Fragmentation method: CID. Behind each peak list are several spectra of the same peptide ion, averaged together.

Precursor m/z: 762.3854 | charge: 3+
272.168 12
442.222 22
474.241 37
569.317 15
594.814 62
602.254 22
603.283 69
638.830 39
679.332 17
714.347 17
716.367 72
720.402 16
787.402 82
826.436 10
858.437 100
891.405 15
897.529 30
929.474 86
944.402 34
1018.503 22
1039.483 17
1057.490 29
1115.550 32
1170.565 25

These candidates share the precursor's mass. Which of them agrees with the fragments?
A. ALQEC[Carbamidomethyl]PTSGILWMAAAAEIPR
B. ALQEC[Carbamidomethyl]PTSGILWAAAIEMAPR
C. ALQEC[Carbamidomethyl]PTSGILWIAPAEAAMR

ALQEC[Carbamidomethyl]PTSGILWAAAIEMAPR (B). The counts of b and y ions that match are 8 for A, 13 for B and 7 for C.

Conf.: 0.99
Interpreted peaks: y2 at 272.168 | b4 at 442.222 | y4 at 474.241 | int. PTSGIL at 569.317 | b5 at 602.254 | y5 at 603.283 | y6 at 716.367 | y7 at 787.402 | y8 at 858.437 | y9 at 929.474 | b9 at 944.402 | b10-H2O at 1039.483 | b10 at 1057.490 | y10 at 1115.550 | b11 at 1170.565